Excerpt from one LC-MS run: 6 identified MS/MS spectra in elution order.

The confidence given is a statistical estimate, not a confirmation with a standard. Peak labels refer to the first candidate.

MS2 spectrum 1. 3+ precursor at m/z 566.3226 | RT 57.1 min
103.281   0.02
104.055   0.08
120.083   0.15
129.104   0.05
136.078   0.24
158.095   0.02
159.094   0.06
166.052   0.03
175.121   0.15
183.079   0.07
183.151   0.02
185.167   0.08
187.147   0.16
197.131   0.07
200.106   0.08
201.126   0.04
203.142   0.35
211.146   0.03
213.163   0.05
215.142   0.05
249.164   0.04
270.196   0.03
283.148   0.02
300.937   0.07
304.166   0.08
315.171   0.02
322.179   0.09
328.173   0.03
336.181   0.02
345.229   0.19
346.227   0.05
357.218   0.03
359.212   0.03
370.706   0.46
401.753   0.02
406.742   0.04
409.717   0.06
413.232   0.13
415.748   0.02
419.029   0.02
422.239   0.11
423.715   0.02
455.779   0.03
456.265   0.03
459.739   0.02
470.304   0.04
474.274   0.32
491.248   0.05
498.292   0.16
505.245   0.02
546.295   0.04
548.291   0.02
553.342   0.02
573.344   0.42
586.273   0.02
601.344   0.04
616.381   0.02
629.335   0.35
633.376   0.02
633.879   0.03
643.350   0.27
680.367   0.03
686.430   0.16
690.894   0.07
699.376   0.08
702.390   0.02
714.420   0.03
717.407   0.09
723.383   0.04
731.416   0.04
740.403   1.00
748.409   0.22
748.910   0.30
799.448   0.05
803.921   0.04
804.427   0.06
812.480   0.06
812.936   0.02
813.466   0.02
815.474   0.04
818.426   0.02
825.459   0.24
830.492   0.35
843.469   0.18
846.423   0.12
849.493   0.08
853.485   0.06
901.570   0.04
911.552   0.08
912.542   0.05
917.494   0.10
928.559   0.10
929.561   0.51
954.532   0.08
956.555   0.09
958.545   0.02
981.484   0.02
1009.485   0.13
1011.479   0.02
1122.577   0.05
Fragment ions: y1 +R 175.12; y2 +E 304.17; y4 +LE 546.30; y5 +P 643.35; y5²⁺ 322.18; y6 +P 740.40; y6²⁺ 370.71; y7 +L 853.49; y8 +T 954.53; b2 +RI 270.20; b4 +PM 498.29; b5 +M 629.34; b5²⁺ 315.17; b7 +IT 843.47; b7²⁺ 422.24; b8 +L 956.56; y1-NH3 158.10; y6-NH3 723.38; b7-H2O 825.46; b7-H2O²⁺ 413.23; a5 601.34; a7 815.47; a8 928.56; imm. M 104.06; a8 iso1 929.56
Peptide call: RIPMMITLPPLEER isolated at M+1
Chance of being right: 0.99
Mods: none
Intensity explained: 43%
Observed mass: 1695.946 Da (M+1 peak)
Order not shown by the fragments: R1-I2, P3-M4, L11-E12

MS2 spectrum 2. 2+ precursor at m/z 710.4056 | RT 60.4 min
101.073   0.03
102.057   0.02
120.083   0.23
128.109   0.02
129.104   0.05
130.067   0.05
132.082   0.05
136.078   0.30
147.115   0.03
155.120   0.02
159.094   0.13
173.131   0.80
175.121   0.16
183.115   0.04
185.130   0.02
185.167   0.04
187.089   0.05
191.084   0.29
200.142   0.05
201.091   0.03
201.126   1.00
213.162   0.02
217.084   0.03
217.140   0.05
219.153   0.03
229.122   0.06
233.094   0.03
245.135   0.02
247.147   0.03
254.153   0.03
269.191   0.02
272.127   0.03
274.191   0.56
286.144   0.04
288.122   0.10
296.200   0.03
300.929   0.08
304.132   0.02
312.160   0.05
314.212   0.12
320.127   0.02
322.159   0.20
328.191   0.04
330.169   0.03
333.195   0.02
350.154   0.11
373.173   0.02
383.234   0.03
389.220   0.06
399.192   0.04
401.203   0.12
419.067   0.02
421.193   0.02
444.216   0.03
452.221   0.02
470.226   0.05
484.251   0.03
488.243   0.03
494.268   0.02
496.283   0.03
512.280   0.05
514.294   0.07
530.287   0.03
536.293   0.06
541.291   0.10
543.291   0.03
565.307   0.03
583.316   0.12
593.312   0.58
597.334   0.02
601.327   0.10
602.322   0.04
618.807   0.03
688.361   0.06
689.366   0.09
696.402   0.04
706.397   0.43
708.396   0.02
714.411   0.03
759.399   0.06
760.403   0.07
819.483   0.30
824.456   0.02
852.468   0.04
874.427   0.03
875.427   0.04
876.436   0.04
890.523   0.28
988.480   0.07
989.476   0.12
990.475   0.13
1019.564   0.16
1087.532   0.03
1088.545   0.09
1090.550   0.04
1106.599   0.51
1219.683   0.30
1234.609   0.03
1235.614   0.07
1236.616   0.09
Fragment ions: y1 +R 175.12; y2 +V 274.19; y3 +D 389.22; y4 +F 536.29; y5 +G 593.31; y6 +L 706.40; y7 +I 819.48; y8 +A 890.52; y9 +E 1019.56; y10 +S 1106.60; y11 +I 1219.68; b2 +TV 201.13; b3 +I 314.21; b5 +SE 530.29; b6 +A 601.33; b7 +I 714.41; y6-NH3 689.37; b2-H2O 183.12; b3-H2O 296.20; b4-H2O 383.23; b5-H2O 512.28; b6-H2O 583.32; b7-H2O 696.40; a2 173.13; int AI 185.13; int VI-CO 185.17; int EA 201.09; int VI 213.16; int SE 217.08; int SEA 288.12; int ISE-H2O 312.16; int GFD 320.13; int ISE 330.17; imm. E 102.06; imm. F 120.08
Peptide call: TVISEAILGFDVR
Chance of being right: 0.99
Mods: none
Precursor mass error: +13.9 ppm
Intensity explained: 64%
Protein match: Enolase (eno, A0A2R7ZY60)
Location: 73-85
Observed mass: 1418.797 Da
Order not shown by the fragments: T1-V2

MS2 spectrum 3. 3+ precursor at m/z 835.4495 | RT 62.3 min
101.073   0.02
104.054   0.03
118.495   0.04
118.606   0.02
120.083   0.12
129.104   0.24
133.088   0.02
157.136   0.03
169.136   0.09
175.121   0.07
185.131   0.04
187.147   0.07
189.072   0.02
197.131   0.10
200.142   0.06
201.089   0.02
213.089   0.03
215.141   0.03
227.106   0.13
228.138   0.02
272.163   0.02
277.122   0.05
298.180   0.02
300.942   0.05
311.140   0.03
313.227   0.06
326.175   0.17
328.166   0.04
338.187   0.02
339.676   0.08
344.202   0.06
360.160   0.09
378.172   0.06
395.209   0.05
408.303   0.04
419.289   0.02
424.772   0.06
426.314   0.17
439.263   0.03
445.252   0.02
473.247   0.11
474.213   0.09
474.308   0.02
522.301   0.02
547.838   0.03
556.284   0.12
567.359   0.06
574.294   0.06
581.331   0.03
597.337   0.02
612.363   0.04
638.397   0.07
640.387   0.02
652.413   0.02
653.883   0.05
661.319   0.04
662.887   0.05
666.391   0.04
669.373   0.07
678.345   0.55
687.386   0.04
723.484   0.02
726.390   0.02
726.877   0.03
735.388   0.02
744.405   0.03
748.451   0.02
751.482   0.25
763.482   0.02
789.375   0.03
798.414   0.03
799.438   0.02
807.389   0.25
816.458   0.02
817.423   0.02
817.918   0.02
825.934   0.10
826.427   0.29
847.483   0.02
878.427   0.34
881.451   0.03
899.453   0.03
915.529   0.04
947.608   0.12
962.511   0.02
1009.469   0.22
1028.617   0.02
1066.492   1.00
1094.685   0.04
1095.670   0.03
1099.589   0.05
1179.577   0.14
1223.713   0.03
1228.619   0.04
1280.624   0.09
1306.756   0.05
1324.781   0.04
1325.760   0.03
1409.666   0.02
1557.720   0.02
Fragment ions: y1 +R 175.12; y2 +Y 338.19; y3 +G 395.21; y5 +PW 678.35; y5²⁺ 339.68; y6 +E 807.39; y7 +A 878.43; y8 +M 1009.47; y9 +G 1066.49; y10 +I 1179.58; y11 +T 1280.62; y12 +E 1409.67; b2 +IA 185.13; b3 +K 313.23; b4 +L 426.31; b6 +PE 652.41; b7 +V 751.48; b8²⁺ +P 424.77; b9 +V 947.61; b9²⁺ 474.31; b10 +F 1094.69; b10²⁺ 547.84; b11 +E 1223.71; b11²⁺ 612.36; b12²⁺ +T 662.89; y5-NH3 661.32; y6-H2O 789.38; b4-H2O 408.30; b12-H2O 1306.76; b12-H2O²⁺ 653.88; a2 157.14; a7 723.48; int VP-CO 169.14; int TI-CO 187.15; int GM 189.07; int VP 197.13; int AK 200.14; int AE 201.09; int TI 215.14; int PE 227.11; int TIG 272.16; int FE 277.12; int PEV 326.18; int PVF 344.20; int FET-H2O 360.16; int FET 378.17; int LPEV 439.26; int PVFE 473.25; int PEVPV 522.30; int PVFET 574.29; int PEVPVF 669.37; imm. M 104.05; imm. F 120.08
Peptide call: IAKLPEVPVFETIGMAEPWGYR isolated at M+1
Chance of being right: 0.99
Mods: none
Intensity explained: 73%
Observed mass: 2503.327 Da (M+1 peak)
Order not shown by the fragments: I1-A2, P5-E6, P18-W19

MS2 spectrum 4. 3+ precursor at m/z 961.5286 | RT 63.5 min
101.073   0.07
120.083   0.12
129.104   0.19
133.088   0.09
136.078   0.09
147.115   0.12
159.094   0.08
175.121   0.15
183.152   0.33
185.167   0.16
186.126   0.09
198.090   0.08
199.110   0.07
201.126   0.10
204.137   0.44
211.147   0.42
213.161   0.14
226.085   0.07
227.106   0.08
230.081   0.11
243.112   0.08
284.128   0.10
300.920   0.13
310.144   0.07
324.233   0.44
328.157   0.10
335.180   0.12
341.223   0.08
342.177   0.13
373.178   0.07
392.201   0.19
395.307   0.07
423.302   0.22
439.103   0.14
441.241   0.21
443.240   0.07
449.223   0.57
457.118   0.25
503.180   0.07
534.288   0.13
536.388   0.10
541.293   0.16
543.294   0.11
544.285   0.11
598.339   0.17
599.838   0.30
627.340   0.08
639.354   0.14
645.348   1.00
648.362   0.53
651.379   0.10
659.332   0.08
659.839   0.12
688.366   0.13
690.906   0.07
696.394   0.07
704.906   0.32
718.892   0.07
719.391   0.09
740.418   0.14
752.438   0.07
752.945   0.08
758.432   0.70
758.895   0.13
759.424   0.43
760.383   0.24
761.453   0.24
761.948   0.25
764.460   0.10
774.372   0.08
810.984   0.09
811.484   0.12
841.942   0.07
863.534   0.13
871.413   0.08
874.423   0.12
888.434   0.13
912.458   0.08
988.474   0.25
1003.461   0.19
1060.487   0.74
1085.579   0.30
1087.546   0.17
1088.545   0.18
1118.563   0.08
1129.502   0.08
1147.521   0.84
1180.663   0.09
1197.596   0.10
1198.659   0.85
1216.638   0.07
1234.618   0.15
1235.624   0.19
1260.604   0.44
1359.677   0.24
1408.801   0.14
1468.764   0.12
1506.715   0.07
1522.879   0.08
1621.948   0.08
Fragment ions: y1 +K 147.12; y2 +G 204.14; y3 +M 335.18; y4 +G 392.20; y5 +G 449.22; y8 +DPV 760.38; y9 +Q 888.43; y10 +D 1003.46; y11 +G 1060.49; y12 +S 1147.52; y13 +I 1260.60; y14 +V 1359.68; y17²⁺ +PIL 841.94; b2 +KG 186.13; b4 +WA 443.24; b6 +TT 645.35; b7 +I 758.43; b10 +PTE 1085.58; b10²⁺ 543.29; b11 +L 1198.66; b11²⁺ 599.84; b12²⁺ +P 648.36; b13 +I 1408.80; b13²⁺ 704.91; b14²⁺ +L 761.45; b15²⁺ +V 810.98; y1-H2O 129.10; y9-NH3 871.41; y12-H2O 1129.50; b6-H2O 627.34; b7-H2O 740.42; b10-H2O²⁺ 534.29; b11-H2O 1180.66; b12-H2O²⁺ 639.35; b13-NH3²⁺ 696.39; b14-H2O²⁺ 752.44; int IP-CO 183.15; int LV-CO 185.17; int PT 199.11; int IS 201.13; int IP 211.15; int LV 213.16; int PTE-H2O 310.14; int LPI 324.23; int PTE 328.16; int ISGD 373.18; int PILV 423.30; int IPTE 441.24; int PILVI 536.39; int PTELPI 651.38; imm. Q 101.07; imm. W 159.09; b14-H2O²⁺ iso1 752.95; b14²⁺ iso1 761.95; b15²⁺ iso1 811.48
Peptide call: KGWATTIPTELPILVISGDQDPVGGMGK isolated at M+2
Chance of being right: 0.99
Mods: none
Intensity explained: 71%
Observed mass: 2881.564 Da (M+2 peak)
Order not shown by the fragments: K1-G2, W3-A4, P8-E10, D21-V23

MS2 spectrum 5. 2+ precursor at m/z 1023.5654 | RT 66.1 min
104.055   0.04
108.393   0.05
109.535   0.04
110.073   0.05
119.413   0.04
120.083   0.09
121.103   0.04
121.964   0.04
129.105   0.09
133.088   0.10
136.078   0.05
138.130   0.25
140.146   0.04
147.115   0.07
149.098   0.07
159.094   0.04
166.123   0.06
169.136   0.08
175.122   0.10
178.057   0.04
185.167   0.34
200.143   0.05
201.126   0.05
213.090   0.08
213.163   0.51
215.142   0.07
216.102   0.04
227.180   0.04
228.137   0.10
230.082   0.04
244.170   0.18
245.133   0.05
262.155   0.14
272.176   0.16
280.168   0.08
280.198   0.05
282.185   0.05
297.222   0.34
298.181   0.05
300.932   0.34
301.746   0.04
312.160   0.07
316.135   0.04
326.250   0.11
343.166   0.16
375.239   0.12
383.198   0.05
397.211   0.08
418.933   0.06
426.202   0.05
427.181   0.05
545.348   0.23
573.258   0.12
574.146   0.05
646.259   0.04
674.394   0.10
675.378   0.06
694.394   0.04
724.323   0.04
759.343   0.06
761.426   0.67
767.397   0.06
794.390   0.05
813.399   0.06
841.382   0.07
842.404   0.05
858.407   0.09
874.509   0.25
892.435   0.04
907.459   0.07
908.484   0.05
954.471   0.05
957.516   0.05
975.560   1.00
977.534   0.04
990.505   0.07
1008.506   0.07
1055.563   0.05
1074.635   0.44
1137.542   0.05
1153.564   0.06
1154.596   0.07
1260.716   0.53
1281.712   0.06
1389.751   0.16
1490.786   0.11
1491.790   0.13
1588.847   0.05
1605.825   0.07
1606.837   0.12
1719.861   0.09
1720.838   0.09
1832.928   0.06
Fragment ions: y1 +R 175.12; y2 +S 262.16; y3 +L 375.24; y5 +GL 545.35; y6 +E 674.39; y7 +S 761.43; y8 +I 874.51; y9 +T 975.56; y10 +V 1074.64; y11 +W 1260.72; y12 +E 1389.75; y13 +T 1490.79; y14 +D 1605.83; y15 +N 1719.86; y16 +L 1832.93; b2 +IV 213.16; b3 +L 326.25; y16-NH3²⁺ 908.48; y17-H2O²⁺ 957.52; b7-H2O 767.40; b8-NH3 954.47; b10-NH3 1154.60; a2 185.17; int LN-CO 200.14; int VT 201.13; int TI 215.14; int LL 227.18; int LN 228.14; int ND 230.08; int EW 316.14; int LND 343.17; imm. W 159.09; y13 iso1 1491.79; y14 iso1 1606.84
Peptide call: IVLNDTEWVTISEGLLSR isolated at M+1
Chance of being right: 0.99
Mods: none
Intensity explained: 58%
Protein match: DNA polymerase III subunit alpha (CKN69_10565, A0A7Z8CY54)
Location: 1080-1097
Observed mass: 2045.116 Da (M+1 peak)
Order not shown by the fragments: I1-V2, G14-L15

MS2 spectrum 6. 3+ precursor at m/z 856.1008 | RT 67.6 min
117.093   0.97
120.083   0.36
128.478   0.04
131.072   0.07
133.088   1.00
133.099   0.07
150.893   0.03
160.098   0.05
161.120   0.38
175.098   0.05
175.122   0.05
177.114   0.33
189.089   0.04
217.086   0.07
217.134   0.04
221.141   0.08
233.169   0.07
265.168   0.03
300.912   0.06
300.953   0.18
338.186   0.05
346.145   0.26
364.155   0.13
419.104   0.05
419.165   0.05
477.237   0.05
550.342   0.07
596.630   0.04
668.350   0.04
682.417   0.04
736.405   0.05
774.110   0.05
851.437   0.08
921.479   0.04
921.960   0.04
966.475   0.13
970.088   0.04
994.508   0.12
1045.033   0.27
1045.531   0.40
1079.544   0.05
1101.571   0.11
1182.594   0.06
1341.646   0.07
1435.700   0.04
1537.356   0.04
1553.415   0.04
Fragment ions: y1 +R 175.12; y2 +Y 338.19; y4 +VL 550.34; y6 +AD 736.41; y7 +D 851.44; y8 +D 966.48; y9 +L 1079.54; y11 +DF 1341.65; y18²⁺ 994.51; y19²⁺ +T 1045.03; y20²⁺ +I 1101.57; b2 +DT 217.09; b3 +F 364.16; b4 +I 477.24; b3-H2O 346.15; a2 189.09; imm. F 120.08; y19²⁺ iso1 1045.53
Peptide call: DTFITGGTGVFKDFLDDADVLYR isolated at M+1
Chance of being right: 0.99
Mods: none
Intensity explained: 37%
Protein match: Dihydrofolate reductase (CKN69_10295, A0A2R8A0C8)
Location: 93-115
Observed mass: 2565.281 Da (M+1 peak)
Order not shown by the fragments: D1-T2, G6-K12, D13-F14, A18-D19, V20-L21

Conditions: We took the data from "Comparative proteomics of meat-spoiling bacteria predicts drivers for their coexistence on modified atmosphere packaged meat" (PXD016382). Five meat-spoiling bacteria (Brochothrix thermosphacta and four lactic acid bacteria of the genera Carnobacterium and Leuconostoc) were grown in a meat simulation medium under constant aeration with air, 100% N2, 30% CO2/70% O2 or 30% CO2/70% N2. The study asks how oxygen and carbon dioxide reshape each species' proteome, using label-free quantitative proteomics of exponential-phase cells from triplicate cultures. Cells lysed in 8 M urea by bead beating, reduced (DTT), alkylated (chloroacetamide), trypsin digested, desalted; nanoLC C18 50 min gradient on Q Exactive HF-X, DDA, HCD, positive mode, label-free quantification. Sample details: material: bacterial cells; medium: meat simulation medium; time: exponential growth phase. Proteins were digested with trypsin. Acquisition details: instrument Q Exactive HF-X, fragmentation HCD.